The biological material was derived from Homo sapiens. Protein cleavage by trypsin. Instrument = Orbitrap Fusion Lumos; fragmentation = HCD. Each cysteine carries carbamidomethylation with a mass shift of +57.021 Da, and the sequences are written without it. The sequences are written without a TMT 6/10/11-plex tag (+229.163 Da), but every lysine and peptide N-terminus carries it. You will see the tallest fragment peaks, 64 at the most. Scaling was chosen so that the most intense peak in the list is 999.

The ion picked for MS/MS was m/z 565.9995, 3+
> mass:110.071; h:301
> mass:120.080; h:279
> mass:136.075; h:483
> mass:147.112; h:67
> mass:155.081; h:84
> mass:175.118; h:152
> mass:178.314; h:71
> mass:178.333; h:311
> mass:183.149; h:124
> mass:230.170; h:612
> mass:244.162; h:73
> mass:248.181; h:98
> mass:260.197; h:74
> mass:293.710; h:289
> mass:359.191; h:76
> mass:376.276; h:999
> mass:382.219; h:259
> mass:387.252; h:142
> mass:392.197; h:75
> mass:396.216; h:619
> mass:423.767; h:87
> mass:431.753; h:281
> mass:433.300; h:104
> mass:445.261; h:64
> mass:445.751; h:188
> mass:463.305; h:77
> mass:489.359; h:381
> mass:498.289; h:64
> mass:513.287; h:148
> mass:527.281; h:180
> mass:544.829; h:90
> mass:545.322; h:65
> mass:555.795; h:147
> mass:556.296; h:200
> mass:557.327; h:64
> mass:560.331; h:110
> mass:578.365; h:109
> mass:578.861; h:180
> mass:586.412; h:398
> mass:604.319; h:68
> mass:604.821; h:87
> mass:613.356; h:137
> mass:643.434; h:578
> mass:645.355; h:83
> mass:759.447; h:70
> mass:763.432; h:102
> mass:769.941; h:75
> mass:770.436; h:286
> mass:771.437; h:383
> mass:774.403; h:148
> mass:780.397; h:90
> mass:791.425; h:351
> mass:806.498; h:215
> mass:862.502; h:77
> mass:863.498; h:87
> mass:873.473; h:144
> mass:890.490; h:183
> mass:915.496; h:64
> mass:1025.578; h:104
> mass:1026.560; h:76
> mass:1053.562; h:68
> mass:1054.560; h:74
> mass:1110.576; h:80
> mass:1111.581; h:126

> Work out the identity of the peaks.
376.276: y1; 489.359: y2; 586.412: y3; 293.710: y3^2+; 643.434: y4; 806.498: y5; 791.425: b4; 396.216: b4^2+; 890.490: b5; 445.751: b5^2+; 1053.562: b6; 527.281: b6^2+; 1110.576: b7; 555.795: b7^2+; 604.319: b8^2+; 498.289: b2-NH3; 645.355: b3-NH3; 774.403: b4-NH3; 873.473: b5-NH3; 763.432: a4; 862.502: a5; 155.081: int(GP); 120.080: imm. F; 136.075: imm. Y; 230.170: cleaved tag; 556.296: b7^2+ 13C; 604.821: b8^2+ 13C; 1054.560: b6 13C

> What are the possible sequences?
REFEVYGPIK
Conf.: 99%

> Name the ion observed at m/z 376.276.
At m/z 376.276 the ion is y1, which denotes the last residue (K), charge 1+.

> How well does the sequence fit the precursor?
The mass error is +0.3 ppm, as the calculated m/z is 565.9993.

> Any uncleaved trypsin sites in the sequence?
1, namely after R1.

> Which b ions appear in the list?
b4, b5, b6, b7 and b8.